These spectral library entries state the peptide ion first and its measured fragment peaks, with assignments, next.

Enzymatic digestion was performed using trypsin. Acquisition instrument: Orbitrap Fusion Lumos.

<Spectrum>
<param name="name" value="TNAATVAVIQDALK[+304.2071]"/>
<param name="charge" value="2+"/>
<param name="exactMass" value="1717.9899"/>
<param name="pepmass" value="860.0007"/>
<mz>1313.635 451.319 226.828 633.863 991.612 504.277 635.441 878.524 750.468 226.812 564.402 287.134 1162.710 1106.575 1210.104 216.098 1091.682 441.208 1161.715 540.277 358.173 305.213 611.312 418.298 483.317 1090.680 1105.589 710.901 175.119 233.180 1261.787 629.325 459.219 340.161 1614.738 805.495 619.303 232.177 996.493 469.239 804.492 388.288 854.449 1201.116 558.285 711.386 594.285 269.124 254.150 457.240 423.199 439.228 1209.622 1138.079 1212.121 1156.023 523.253 566.296 633.359 1732.391 1362.832 1475.095 1197.944 810.364</mz>
<intensity>999 673 621 441 441 430 391 369 301 280 276 245 236 233 228 209 195 180 177 151 150 135 132 129 122 120 120 118 114 109 109 104 93 90 87 84 84 79 78 76 72 72 71 71 70 69 66 65 64 63 63 63 61 59 58 56 55 54 54 52 52 49 46 45</intensity>
<ion>"" "y_1" "" "" "y_6" "" "y_3" "y_5" "y_4" "" "y_2" "b_3" "y_8 iso1" "" "" "b_2" "" "b_5-H2O" "y_8" "b_6-H2O" "b_4" "whole tag" "b_7-H2O" "" "" "y_7" "" "" "" "" "" "b_7" "b_5" "b_4-H2O" "" "" "" "" "" "" "" "" "" "" "b_6" "" "" "b_3-H2O" "" "" "" "" "" "" "" "" "" "" "" "" "" "" "" ""</ion>
</Spectrum>
Certainty: 0.99